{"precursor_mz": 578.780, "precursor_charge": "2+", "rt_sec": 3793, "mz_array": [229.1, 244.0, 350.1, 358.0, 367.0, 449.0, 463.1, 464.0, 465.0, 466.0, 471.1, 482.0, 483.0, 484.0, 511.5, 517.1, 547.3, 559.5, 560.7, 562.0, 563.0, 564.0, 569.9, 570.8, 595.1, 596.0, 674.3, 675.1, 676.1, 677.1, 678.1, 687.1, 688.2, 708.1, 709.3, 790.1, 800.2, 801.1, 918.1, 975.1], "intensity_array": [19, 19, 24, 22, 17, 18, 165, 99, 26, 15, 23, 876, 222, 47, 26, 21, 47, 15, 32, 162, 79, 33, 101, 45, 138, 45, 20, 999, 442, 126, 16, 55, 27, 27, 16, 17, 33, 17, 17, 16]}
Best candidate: LGDYLIDQGY
P(correct): 75%
Lower-ranked matches: IGDYLIDQGY [20%]
Precursor neutral mass: 1155.545 Da
Fragment assignments for the first candidate: 367.0 y3+ | 482.0 y4+ | 595.1 y5+ | 708.1 y6+ | 449.0 b4+ | 562.0 b5+ | 675.1 b6+ | 350.1 y3-NH3+ | 569.9 precursor-H2O++ | 483.0 y4+ isotope | 563.0 b5+ isotope | 596.0 y5+ isotope | 676.1 b6+ isotope

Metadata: Digestion: trypsin. The technique used to fragment the peptides was CID. Expect fragment mass errors of up to 0.5 m/z.